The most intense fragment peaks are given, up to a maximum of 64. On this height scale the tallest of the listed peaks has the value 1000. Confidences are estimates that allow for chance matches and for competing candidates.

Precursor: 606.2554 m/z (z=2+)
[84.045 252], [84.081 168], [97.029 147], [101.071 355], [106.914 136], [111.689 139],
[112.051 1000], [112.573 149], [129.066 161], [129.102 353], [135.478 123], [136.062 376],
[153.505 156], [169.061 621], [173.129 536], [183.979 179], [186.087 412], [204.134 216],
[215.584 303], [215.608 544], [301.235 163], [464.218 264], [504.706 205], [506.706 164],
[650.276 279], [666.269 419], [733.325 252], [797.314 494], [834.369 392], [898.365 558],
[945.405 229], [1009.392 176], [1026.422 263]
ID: GQQTM(+15.99)ADEMGK
Confidence: fair, 80%
Lower-ranked matches: GQQTMADEM(+15.99)GK (speculative, 20%)
The doubt is over which residue is modified.
Source protein: Pyruvate, phosphate dikinase (ppdK, D8DWY7)
Taxon: Segatella baroniae
Neutral mass: 1210.496 Da
Identified fragments (best match):
ion	m/z
y2	204.134
y4	464.218
y6	650.276
y7	797.314
y8	898.365
y9	1026.422
b2	186.087
y1-H2O	129.102
y8-CH4SO	834.369
y9-NH3	1009.392
y9-H2O 2+	504.706
b2-NH3	169.061
immonium E-H2O	84.045
immonium K-NH3	84.081
immonium Q	101.071

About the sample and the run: The sample was taken from Segatella baroniae B14. Recorded for this sample: strain: B14; material: cells; medium: M2-B. For digestion, trypsin was used. Note that the data were acquired on Q Exactive HF with HCD fragmentation.